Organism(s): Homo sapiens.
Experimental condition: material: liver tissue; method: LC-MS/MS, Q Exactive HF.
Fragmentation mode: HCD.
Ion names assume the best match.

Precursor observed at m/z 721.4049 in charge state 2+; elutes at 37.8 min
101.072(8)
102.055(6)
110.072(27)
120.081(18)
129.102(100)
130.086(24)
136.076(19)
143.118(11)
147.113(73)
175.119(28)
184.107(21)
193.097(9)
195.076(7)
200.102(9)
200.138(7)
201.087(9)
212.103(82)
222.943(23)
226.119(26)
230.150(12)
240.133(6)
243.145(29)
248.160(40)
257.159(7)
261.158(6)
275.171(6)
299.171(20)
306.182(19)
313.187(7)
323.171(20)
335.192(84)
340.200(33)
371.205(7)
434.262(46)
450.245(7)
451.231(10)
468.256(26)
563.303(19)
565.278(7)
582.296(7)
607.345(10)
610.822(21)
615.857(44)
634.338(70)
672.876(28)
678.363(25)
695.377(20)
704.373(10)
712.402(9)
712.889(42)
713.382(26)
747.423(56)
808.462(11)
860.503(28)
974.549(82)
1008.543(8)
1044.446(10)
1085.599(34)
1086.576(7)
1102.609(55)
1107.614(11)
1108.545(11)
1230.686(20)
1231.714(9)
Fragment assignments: immonium Q 101.072 | immonium E 102.055 | y1-H2O 129.102 | y1-NH3 130.086 | y1 147.113 | a2 184.107 | b2-NH3 195.076 | AE internal 201.087 | b2 212.103 | y2-H2O 230.150 | NK internal 243.145 | y2 248.160 | KQ internal 257.159 | b3-NH3 323.171 | y3 335.192 | b3 340.200 | NKQ internal 371.205 | y4 434.262 | b4-H2O 450.245 | b4-NH3 451.231 | b4 468.256 | y5 563.303 | b5-NH3 565.278 | b5 582.296 | y11-NH3²⁺ 607.345 | y11²⁺ 615.857 | y6 634.338 | y12²⁺ 672.876 | b6-NH3 678.363 | b6 695.377 | precursor-H2O²⁺ 712.402 | precursor-NH3²⁺ 712.889 | y7 747.423 | b7 808.462 | y8 860.503 | y9 974.549 | b9 1008.543 | y10-NH3 1085.599 | y10 1102.609 | b10 1107.614 | y11 1230.686
Peptide: PNKQNLIAEVSTK
Reliability: secure, 99%
Explained intensity: 79% | Taxon: Homo sapiens | Neutral mass: 1440.795 Da